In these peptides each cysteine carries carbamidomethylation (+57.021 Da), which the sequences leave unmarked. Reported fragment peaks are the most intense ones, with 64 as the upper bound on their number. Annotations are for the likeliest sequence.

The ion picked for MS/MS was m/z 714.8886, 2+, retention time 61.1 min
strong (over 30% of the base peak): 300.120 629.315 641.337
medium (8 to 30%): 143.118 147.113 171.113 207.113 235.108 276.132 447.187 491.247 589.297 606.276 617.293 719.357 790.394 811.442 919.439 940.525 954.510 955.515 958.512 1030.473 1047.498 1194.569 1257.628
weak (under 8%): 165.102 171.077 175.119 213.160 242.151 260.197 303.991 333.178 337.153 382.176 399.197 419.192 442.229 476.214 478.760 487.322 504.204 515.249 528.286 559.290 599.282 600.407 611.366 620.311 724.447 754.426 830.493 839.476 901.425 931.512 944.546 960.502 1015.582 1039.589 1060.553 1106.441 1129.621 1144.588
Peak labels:
147.113,y1
260.197,y2
487.322,y4
600.407,y5
830.493,y7
944.546,y8
1015.582,y9
1129.621,y10
171.113,b2
599.282,b6
143.118,a2
Top hit: GLENANTEIQVLK
Confidence: 0.90
Mods: none | Molecular formula: C61H105N17O22 | Precursor mass error: +0.4 ppm | Explained intensity: 11% | Backbone bonds with an ion: 9 of 12 | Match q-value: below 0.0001 | Protein's organism: Bos taurus | Order not shown by the fragments: G1-L2, T7-E8, Q10-V11
Probably co-isolated: KPTDGASSSNCVTDISHLVR (3+, m/z 715.35): y1 175.119, b4 442.229, y5 611.366, y6 724.447, y7 839.476, y8 940.525, y9 1039.589

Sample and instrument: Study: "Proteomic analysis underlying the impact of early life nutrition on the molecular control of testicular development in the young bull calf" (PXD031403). The sample comes from Bos taurus. Sample conditions: material: testes parenchyma. Proteins were proteolysed with trypsin. The measurements used Q Exactive as the mass spectrometer and HCD for fragmentation.